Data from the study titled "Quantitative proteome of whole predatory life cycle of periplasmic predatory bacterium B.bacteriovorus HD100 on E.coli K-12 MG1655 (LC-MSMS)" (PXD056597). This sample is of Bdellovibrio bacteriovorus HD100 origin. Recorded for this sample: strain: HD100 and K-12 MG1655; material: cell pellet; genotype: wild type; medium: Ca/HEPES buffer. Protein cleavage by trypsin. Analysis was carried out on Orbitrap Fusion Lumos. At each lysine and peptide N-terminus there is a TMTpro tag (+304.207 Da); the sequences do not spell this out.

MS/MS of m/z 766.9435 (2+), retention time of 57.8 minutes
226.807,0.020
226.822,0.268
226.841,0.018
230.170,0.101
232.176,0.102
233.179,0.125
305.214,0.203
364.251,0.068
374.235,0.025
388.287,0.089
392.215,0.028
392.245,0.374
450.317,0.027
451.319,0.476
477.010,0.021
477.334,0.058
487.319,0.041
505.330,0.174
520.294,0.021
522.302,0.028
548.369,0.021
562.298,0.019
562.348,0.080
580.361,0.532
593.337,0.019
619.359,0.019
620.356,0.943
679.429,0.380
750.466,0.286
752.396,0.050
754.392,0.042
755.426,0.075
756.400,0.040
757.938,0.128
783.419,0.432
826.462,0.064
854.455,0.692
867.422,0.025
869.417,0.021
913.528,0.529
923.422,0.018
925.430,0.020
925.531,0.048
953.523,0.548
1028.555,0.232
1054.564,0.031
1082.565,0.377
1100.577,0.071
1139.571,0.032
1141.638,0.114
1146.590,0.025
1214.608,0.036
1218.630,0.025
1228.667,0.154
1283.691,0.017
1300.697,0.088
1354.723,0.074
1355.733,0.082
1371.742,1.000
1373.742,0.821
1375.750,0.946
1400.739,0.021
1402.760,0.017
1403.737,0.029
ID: SIDYAVEK [99%]
Chemical formula: C57[13C]14H115N11[15N]4O21
Precursor error: -1.2 ppm
Matched intensity: 60%
Cleavages seen: 7 of 7
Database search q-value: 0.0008
Precursor neutral mass: 1531.872 Da
Peaks accounted for:
whole tag	305.214
a1	364.251
b1	392.245
y1	451.319
a2	477.334
b2-H2O	487.319
b2	505.330
y2-H2O	562.348
y2	580.361
b3	620.356
y3	679.429
y4	750.466
a4	755.426
precursor-H2O 2+	757.938
b4	783.419
a5	826.462
b5	854.455
y5	913.528
a6	925.531
b6	953.523
y6	1028.555
a7	1054.564
b7	1082.565
y7	1141.638